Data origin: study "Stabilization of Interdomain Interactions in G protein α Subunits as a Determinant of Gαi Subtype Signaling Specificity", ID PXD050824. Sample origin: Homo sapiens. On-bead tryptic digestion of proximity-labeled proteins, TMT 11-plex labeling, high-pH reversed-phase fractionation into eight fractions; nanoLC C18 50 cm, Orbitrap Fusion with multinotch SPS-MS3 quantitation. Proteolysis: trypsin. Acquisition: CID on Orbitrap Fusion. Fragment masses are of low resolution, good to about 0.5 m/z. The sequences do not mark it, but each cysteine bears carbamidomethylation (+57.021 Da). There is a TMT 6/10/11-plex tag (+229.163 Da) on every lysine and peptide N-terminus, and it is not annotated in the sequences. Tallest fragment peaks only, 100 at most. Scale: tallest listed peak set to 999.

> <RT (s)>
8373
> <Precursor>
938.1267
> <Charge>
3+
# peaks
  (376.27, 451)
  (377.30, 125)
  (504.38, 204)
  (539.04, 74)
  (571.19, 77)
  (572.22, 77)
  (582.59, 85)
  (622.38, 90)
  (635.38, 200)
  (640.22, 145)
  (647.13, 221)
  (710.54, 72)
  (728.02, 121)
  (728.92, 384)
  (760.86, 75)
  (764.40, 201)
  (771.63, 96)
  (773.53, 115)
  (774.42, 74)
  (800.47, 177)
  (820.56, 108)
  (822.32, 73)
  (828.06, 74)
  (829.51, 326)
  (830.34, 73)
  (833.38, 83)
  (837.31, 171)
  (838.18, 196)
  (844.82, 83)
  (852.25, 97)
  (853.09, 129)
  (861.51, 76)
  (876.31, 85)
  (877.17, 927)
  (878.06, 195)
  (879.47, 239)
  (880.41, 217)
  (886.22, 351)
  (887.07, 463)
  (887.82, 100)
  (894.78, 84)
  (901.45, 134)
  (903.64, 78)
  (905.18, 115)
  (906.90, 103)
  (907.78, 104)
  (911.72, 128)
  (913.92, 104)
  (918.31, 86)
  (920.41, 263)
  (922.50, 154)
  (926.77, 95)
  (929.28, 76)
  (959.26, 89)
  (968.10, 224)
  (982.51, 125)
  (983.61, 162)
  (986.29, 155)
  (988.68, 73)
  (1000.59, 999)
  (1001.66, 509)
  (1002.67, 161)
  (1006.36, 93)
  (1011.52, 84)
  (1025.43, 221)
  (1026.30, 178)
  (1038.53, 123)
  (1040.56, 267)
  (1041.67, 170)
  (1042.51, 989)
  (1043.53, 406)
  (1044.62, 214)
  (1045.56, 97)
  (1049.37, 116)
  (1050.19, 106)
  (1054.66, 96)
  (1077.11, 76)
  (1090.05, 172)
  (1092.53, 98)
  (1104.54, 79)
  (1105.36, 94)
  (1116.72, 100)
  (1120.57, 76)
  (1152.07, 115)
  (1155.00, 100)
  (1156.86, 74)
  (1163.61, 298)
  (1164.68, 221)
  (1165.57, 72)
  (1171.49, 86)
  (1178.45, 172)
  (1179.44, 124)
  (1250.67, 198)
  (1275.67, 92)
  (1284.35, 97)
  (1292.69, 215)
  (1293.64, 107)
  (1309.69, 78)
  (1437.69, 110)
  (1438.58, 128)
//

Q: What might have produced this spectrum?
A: ALAEDATVYEYDSIYDEMQK
ID confidence: confident, 99%

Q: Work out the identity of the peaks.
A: {"1000.59": "b8", "1042.51": "y6", "877.17": "b14-H2O^2", "1001.66": "b8 M+1", "376.27": "y1", "1043.53": "y6 M+1", "886.22": "b14^2", "829.51": "b13^2", "1163.61": "b9", "879.47": "y5", "647.13": "b10^2", "1292.69": "b10", "504.38": "y2", "764.40": "y4", "635.38": "y3", "800.47": "b6", "901.45": "b7", "982.51": "b8-H2O", "377.30": "y1 M+1", "1437.69": "b11-H2O", "820.56": "b13-H2O^2", "1293.64": "b10 M+1", "906.90": "y12^2", "1155.00": "b18^2", "861.51": "y5-H2O", "760.86": "y10^2"}

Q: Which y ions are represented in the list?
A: y1, y2, y3, y4, y5, y6, y10 and y12.

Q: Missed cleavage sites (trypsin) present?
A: None.

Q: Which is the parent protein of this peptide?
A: Nuclear speckle splicing regulatory protein 1 (NSRP1, Q9H0G5), residues 65 to 84.

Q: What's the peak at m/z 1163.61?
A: The peak at m/z 1163.61 is assigned to b9, which represents the first 9 residues (ALAEDATVY), charge 1+.